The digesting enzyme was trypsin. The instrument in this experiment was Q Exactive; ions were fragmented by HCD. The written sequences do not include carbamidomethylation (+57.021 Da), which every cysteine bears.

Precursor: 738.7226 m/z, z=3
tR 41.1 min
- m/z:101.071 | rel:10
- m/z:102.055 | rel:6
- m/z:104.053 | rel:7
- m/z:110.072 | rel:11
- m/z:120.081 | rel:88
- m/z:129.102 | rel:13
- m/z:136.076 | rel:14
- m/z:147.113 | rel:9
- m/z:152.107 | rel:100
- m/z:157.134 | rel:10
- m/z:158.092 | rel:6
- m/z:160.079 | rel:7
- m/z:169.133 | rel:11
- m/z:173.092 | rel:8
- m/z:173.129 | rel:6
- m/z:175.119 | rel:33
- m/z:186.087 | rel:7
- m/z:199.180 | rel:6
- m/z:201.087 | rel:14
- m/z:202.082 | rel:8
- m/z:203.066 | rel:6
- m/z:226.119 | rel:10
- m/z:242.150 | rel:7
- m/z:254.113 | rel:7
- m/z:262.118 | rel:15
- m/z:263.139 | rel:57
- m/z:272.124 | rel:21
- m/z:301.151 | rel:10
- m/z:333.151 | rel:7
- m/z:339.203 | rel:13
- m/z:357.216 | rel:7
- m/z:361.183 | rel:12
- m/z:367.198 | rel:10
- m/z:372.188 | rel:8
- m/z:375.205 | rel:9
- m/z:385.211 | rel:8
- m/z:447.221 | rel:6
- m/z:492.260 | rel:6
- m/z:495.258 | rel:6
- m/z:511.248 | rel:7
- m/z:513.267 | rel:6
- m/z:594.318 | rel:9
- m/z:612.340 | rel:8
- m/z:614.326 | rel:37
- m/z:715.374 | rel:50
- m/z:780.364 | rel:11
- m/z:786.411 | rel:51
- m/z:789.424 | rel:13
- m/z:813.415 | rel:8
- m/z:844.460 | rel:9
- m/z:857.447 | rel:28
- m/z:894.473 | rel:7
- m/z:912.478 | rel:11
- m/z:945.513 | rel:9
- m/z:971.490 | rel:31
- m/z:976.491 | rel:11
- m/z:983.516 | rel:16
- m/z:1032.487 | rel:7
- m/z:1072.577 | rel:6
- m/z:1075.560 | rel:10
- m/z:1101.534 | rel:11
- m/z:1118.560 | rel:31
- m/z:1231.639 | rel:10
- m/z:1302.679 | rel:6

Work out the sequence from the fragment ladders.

Precursor m/z 738.7226, charge 3+, neutral mass 2213.146 Da.

y ladder (C-terminus first), start = water + proton (19.018):
y1 175.119: +156.101 = R
y? 361.183: +186.064 = tentatively W, or A + D, or E + G, order unknown
y? 614.326: +253.143 = tentatively P + R, order unknown
y? 715.374: +101.048 = T
y? 786.411: +71.037 = A
y? 857.447: +71.036 = A
y? 971.490: +114.043 = N
y? 1118.560: +147.070 = F
y? 1231.639: +113.079 = L/I
y? 1302.679: +71.040 = A
Intact peptide (MH+) less the final y ion: 911.47 = an open gap

b ions, from the N-terminus, starting at a proton (1.007):
b2 201.087: +200.080 = tentatively A + E, order unknown
b3 272.124: +71.037 = A
b4 385.211: +113.087 = L/I
b5 513.267: +128.056 = Q
b6 612.340: +99.073 = V
b8 813.415: +201.075 = tentatively N + S, order unknown
b9 912.478: +99.063 = V
b10 983.516: +71.038 = A

Putting the steps together: [200.080]ALQV[201.075]VALFNAAT[253.143][186.064]R. This is not a full sequence. Leu and Ile weigh the same, so both are written L.

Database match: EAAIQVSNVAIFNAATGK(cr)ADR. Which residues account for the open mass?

Gap 200.080 -> EA (200.080)
Gap 201.075 -> SN (201.075)
Gap 253.143 -> GK(cr) (253.143)
Gap 186.064 -> AD (186.064)
Calculated mass 2213.144 Da; observed 2213.146 Da.

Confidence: firm
Assignments: 120.081 [Imm-F], 786.411 [y7], 715.374 [y6], 614.326 [y5], 175.119 [y1], 1118.560 [y10], 971.490 [y9], 857.447 [y8], 272.124 [b3], 983.516 [b10], 262.118 [internal FN], 201.087 [b2], 361.183 [y3], 1101.534 [y10-NH3], 912.478 [b9], 101.071 [Imm-Q], 1231.639 [y11], 367.198 [b4-H2O], 301.151 [internal VSN], 375.205 [internal IFN], 372.188 [internal SNVA], 173.092 [a2], 202.082 [internal SN], 612.340 [b6], 813.415 [b8], 385.211 [b4], 894.473 [b9-H2O], 357.216 [a4], 186.087 [internal NA], 242.150 [internal IQ], 254.113 [b3-H2O], 513.267 [b5], 1302.679 [y12], 158.092 [y1-NH3], 495.258 [b5-H2O], 102.055 [a1]